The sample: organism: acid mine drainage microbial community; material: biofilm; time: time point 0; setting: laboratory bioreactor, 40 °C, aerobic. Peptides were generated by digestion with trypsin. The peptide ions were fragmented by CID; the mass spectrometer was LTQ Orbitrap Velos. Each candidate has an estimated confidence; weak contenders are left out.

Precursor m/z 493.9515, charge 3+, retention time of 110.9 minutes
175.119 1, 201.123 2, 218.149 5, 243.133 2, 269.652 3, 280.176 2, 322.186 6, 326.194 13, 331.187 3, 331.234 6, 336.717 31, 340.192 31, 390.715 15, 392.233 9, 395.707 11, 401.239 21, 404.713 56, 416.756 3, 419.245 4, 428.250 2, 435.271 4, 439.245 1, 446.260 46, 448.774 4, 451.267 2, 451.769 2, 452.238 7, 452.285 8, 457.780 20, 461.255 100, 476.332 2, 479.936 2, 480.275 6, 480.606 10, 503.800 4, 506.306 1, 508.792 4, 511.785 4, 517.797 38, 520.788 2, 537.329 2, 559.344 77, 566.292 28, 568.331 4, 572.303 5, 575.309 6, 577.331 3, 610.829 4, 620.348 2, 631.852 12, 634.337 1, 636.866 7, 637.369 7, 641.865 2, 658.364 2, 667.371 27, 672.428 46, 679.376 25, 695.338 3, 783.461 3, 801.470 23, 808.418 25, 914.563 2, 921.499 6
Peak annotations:
218.149	y_2+ +AK
331.234	y_3+ +L
446.260	y_4+ +D
559.344	y_5+ +L
280.176	y_5++
672.428	y_6+ +L
336.717	y_6++
801.470	y_7+ +E
401.239	y_7++
457.780	y_8++ +L
566.292	b_5+
679.376	b_6+ +L
340.192	b_6++
808.418	b_7+ +E
404.713	b_7++
921.499	b_8+ +L
461.255	b_8++
517.797	b_9++ +L
575.309	b_10++ +D
631.852	b_11++ +L
667.371	b_12++ +A
201.123	y_2-NH3+
428.250	y_4-H2O+
783.461	y_7-H2O+
392.233	y_7-H2O++
448.774	y_8-H2O++
331.187	b_6-H2O++
395.707	b_7-H2O++
508.792	b_9-H2O++
658.364	b_12-H2O++
243.133	internal LE
Assignment: SHDLLLELLDLAK
Confidence: confident
Chemical formula: C67H114N16O21
Calculated mass: 1478.8344 Da
Explained intensity: 83%
Order not shown by the fragments: S1-L5